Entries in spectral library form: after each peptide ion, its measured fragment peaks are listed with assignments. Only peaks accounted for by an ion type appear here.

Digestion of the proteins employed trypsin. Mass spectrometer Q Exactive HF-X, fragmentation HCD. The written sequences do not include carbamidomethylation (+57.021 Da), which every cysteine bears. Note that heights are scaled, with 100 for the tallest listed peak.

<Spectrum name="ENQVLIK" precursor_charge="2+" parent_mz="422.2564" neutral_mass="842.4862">
<m_z>101.073 102.057 129.104 130.088 147.115 226.085 244.095 260.200 354.145 373.285 453.217 472.357 583.390 600.418</m_z>
<intensity>13 58 46 49 100 33 10 53 54 59 26 24 17 14</intensity>
<label>"imm(Q)" "a1" "y1-H2O" "y1-NH3" "y1" "b2-H2O" "b2" "y2" "b3-H2O" "y3" "b4-H2O" "y4" "y5-NH3" "y5"</label>
</Spectrum>
Confidence in the match: very strong